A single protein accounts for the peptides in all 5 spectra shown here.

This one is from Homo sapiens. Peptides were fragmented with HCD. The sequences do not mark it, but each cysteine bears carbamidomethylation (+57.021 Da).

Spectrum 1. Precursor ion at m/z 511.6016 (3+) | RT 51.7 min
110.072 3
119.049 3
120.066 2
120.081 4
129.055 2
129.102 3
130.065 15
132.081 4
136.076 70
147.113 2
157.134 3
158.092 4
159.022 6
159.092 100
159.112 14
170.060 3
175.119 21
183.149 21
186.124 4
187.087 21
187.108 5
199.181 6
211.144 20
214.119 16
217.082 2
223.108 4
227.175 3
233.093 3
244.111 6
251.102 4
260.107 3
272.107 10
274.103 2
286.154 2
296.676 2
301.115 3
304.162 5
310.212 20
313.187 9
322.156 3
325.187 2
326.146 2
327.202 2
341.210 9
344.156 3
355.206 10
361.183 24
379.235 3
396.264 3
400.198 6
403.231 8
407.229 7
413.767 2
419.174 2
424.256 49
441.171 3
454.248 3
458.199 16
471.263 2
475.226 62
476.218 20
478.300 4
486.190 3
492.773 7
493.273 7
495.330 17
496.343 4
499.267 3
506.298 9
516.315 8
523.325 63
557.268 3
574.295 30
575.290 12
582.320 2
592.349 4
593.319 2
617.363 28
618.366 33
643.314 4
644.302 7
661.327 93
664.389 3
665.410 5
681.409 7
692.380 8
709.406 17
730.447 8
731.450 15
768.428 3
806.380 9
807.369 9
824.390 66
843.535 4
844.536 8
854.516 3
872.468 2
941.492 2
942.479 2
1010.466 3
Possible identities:
1. PIVNVWYSVNGER, 99%
Matched peaks: 136.076 is immonium Y, 158.092 is y1-NH3, 159.092 is immonium W, 159.112 is int SV-CO, 175.119 is y1, 183.149 is a2, 186.124 is int VN-CO, 187.108 is int SV, 211.144 is b2, 214.119 is int VN, 223.108 is int YS-CO, 233.093 is int YS-H2O, 251.102 is int YS, 286.154 is y2-H2O, 301.115 is int NGE, 304.162 is y2, 310.212 is b3, 313.187 is int VNV, 327.202 is int IVN, 344.156 is y3-NH3, 361.183 is y3, 400.198 is int NVW, 407.229 is b4-NH3, 424.256 is b4, 458.199 is y4-NH3, 475.226 is y4, 495.330 is a5, 499.267 is int VNVW, 506.298 is b5-NH3, 523.325 is b5, 557.268 is y5-NH3, 574.295 is y5, 643.314 is y6-H2O, 644.302 is y6-NH3, 661.327 is y6, 681.409 is a6, 692.380 is b6-NH3, 709.406 is b6, 806.380 is y7-H2O, 807.369 is y7-NH3, 824.390 is y7, 872.468 is b7, 941.492 is b8-H2O, 942.479 is b8-NH3, 1010.466 is y8

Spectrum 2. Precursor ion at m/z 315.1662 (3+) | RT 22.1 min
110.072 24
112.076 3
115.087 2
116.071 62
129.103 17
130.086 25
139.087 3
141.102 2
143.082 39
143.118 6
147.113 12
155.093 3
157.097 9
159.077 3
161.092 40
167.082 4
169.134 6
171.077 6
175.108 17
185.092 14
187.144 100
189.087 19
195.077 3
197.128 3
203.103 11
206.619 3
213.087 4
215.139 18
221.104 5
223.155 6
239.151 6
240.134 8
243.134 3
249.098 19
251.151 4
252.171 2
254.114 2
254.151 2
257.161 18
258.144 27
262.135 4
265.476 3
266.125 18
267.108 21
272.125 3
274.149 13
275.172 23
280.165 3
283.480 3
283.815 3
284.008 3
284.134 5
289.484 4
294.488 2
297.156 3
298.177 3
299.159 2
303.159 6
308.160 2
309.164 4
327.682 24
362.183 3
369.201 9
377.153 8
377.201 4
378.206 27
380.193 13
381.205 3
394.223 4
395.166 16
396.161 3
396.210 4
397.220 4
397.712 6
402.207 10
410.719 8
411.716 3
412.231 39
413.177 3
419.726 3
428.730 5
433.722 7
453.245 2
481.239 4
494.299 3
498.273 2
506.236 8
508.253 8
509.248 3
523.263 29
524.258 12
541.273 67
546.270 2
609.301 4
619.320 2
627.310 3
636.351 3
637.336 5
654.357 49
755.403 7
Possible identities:
1. STTLEHQK, 99%
Matched peaks: 110.072 is immonium H, 129.103 is y1-H2O, 130.086 is y1-NH3, 147.113 is y1, 161.092 is a2, 171.077 is b2-H2O, 175.108 is int TT-CO, 185.092 is int TT-H2O, 187.144 is int TL-CO, 189.087 is b2, 197.128 is int TL-H2O, 203.103 is int TT, 206.619 is y3^2, 215.139 is int TL, 243.134 is int LE, 249.098 is int EH-H2O, 257.161 is y2-H2O, 258.144 is y2-NH3, 266.125 is int HQ, 267.108 is int EH, 272.125 is b3-H2O, 275.172 is y2, 309.164 is precursor-H2O^3, 327.682 is y5^2, 362.183 is int LEH-H2O, 369.201 is y6-H2O^2, 378.206 is y6^2, 380.193 is int LEH, 394.223 is y3-H2O, 395.166 is int EHQ, 412.231 is y3, 419.726 is y7-H2O^2, 428.730 is y7^2, 481.239 is int TLEH, 508.253 is int LEHQ, 523.263 is y4-H2O, 541.273 is y4, 636.351 is y5-H2O, 637.336 is y5-NH3, 654.357 is y5, 755.403 is y6

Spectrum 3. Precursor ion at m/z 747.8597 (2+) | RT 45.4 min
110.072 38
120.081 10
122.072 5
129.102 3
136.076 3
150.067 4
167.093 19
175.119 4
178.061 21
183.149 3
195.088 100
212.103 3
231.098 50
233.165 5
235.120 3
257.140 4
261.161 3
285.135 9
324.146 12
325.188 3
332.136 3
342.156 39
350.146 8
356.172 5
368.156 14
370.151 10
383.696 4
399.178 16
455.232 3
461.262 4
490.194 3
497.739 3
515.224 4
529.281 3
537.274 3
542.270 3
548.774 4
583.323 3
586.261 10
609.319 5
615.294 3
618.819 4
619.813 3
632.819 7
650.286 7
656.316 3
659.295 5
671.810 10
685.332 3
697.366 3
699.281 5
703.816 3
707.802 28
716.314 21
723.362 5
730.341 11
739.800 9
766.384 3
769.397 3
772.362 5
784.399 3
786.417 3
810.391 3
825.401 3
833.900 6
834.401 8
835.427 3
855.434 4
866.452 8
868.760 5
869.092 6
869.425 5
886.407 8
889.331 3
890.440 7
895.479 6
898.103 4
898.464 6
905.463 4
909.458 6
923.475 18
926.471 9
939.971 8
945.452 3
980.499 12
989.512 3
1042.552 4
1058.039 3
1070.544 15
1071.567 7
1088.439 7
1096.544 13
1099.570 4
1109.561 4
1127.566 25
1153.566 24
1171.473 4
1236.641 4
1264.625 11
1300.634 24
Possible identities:
1. GHFGPINSVAFHPD, 99%
Matched peaks: 110.072 is immonium H, 120.081 is immonium F, 167.093 is a2, 195.088 is b2, 231.098 is y2, 235.120 is int HP, 257.140 is int HF-CO, 285.135 is int HF, 324.146 is b3-H2O, 325.188 is int PIN, 342.156 is b3, 350.146 is y3-H2O, 356.172 is int AFH, 368.156 is y3, 399.178 is b4, 455.232 is b9^2, 515.224 is y4, 548.774 is y10^2, 586.261 is y5, 609.319 is b6, 632.819 is b12^2, 685.332 is y6, 723.362 is b7, 772.362 is y7, 810.391 is b8, 886.407 is y8, 909.458 is b9, 980.499 is b10, 1096.544 is y10, 1099.570 is a11, 1109.561 is b11-H2O, 1127.566 is b11, 1153.566 is y11, 1264.625 is b12, 1300.634 is y12

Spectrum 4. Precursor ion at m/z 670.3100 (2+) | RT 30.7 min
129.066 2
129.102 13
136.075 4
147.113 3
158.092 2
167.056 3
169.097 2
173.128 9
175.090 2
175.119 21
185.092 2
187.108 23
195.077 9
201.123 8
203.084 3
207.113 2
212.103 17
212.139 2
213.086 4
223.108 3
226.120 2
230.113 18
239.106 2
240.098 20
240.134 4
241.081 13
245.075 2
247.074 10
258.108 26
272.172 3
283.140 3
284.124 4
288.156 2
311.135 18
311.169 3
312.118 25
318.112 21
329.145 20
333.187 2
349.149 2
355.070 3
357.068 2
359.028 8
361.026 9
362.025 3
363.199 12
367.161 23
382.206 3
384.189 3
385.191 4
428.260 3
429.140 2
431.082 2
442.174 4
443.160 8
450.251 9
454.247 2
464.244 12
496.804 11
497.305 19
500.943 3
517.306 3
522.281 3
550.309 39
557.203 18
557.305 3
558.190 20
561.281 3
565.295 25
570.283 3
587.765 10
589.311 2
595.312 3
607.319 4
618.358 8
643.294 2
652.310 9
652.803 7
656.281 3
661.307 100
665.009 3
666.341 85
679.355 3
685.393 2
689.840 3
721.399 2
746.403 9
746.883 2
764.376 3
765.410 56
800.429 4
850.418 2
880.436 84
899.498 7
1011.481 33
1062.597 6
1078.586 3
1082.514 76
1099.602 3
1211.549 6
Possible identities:
1. QEAMDVTTTSTR, 99%
Matched peaks: 158.092 is y1-NH3, 173.128 is int VT-CO, 175.090 is int AM-CO, 175.119 is y1, 201.123 is int VT, 203.084 is int AM, 230.113 is a2, 240.098 is b2-H2O, 241.081 is b2-NH3, 247.074 is int MD, 258.108 is b2, 311.135 is b3-H2O, 312.118 is b3-NH3, 318.112 is int AMD, 329.145 is b3, 363.199 is y3, 442.174 is b4-H2O, 443.160 is b4-NH3, 464.244 is y4, 557.203 is b5-H2O, 558.190 is b5-NH3, 565.295 is y5, 661.307 is precursor-H2O^2, 666.341 is y6, 765.410 is y7, 880.436 is y8, 1011.481 is y9, 1082.514 is y10, 1211.549 is y11

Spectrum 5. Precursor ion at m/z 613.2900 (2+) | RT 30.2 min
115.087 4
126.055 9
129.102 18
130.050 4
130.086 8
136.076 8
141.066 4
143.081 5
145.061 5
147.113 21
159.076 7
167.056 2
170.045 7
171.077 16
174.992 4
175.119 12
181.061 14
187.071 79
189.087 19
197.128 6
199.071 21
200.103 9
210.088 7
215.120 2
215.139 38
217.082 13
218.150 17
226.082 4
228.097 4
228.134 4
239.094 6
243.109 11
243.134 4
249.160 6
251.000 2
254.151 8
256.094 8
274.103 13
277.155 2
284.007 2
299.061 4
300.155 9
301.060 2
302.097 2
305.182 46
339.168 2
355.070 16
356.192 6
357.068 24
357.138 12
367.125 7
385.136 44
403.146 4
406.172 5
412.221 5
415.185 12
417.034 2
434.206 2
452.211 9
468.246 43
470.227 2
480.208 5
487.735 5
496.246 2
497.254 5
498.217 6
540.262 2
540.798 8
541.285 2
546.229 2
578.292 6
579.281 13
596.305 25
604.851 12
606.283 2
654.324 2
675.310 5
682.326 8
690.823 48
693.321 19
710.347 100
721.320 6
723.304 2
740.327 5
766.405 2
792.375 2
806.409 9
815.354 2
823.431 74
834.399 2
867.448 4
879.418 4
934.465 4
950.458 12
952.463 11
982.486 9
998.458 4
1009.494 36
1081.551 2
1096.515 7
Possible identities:
1. ESGELNQYSAK, 99%
Matched peaks: 129.102 is y1-H2O, 130.086 is y1-NH3, 136.076 is immonium Y, 141.066 is int SA-H2O, 145.061 is int SG, 147.113 is y1, 159.076 is int SA, 187.071 is int GE, 189.087 is a2, 199.071 is b2-H2O, 215.139 is int EL-CO, 217.082 is b2, 218.150 is y2, 228.134 is int LN, 243.109 is int NQ, 243.134 is int EL, 256.094 is b3-H2O, 274.103 is b3, 300.155 is int GEL, 305.182 is y3, 356.192 is int LNQ, 385.136 is b4-H2O, 403.146 is b4, 406.172 is int NQY, 412.221 is y7^2, 468.246 is y4, 496.246 is y9-H2O^2, 498.217 is b5-H2O, 578.292 is y5-H2O, 579.281 is y5-NH3, 596.305 is y5, 693.321 is y6-NH3, 710.347 is y6, 740.327 is b7-H2O, 806.409 is y7-NH3, 823.431 is y7, 934.465 is y8-H2O, 1009.494 is y9

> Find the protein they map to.
Eukaryotic translation initiation factor 3 subunit I (EIF3I, Q13347).

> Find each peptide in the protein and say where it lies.
PIVNVWYSVNGER (32-44), ESGELNQYSAK (166-176), STTLEHQK (217-224), QEAMDVTTTSTR (250-261), GHFGPINSVAFHPD (283-296).

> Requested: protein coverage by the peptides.
That is 58 of 325 residues, so 18%.